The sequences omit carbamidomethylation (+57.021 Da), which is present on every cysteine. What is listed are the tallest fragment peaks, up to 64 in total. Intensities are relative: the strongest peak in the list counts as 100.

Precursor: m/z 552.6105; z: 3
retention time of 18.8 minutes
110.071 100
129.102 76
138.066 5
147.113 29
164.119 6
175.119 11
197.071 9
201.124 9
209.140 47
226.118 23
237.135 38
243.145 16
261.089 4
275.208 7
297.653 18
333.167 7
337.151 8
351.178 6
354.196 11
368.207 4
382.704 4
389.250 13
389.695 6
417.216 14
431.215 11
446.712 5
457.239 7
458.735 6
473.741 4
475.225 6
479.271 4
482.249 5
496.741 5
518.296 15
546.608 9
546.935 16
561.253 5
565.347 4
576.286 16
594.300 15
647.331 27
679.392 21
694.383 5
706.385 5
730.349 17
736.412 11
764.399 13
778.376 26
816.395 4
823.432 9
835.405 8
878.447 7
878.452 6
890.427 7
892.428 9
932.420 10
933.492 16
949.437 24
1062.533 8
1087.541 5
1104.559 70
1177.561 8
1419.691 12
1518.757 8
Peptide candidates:
#1 HVNKDLGNMEENKK (prob. 99%)
Modifications: none
Formula: C68H114N22O24S
Mass error: -0.0 ppm
Intensity explained: 70%
Backbone bonds with an ion: 13 of 13
Protein match: CD166 antigen (ALCAM, Q13740)
Protein positions: 560-573
Taxon: Homo sapiens
Observed mass: 1654.810 Da
Order not shown by the fragments: none
Fragment annotation: imm(H) at 110.071; y(1)-H2O+ at 129.102; a(2)+ at 209.140; b(2)+ at 237.135; y(1)+ at 147.113; y(5)+ at 647.331; y(6)+ at 778.376; y(8)+ at 949.437; b(5)++ at 297.653; internal NK at 243.145; b(5)-H2O+ at 576.286; prec-NH3+++ at 546.935; y(4)+ at 518.296; b(5)+ at 594.300; y(3)+ at 389.250; b(7)+ at 764.399; y(12)+ at 1419.691; a(7)+ at 736.412; b(6)++ at 354.196; b(8)-NH3++ at 431.215; y(8)-NH3+ at 932.420; y(7)+ at 892.428; prec-H2O+++ at 546.608; y(9)+ at 1062.533; y(13)+ at 1518.757; y(10)+ at 1177.561; internal VNKD at 457.239; y(2)+ at 275.208; b(8)+ at 878.447; b(3)-H2O+ at 333.167; y(6)++ at 389.695; y(8)++ at 475.225; b(3)+ at 351.178; b(9)-NH3++ at 496.741; b(10)-NH3++ at 561.253; y(7)++ at 446.712; b(7)++ at 382.704; b(4)+ at 479.271; internal ME at 261.089

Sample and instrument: The origin of the sample is Homo sapiens. Sample details: strain: ARPE-19; material: late endosomes; genotype: wild type. Peptides were produced with trypsin as the protease. The peptides were measured on Q Exactive HF.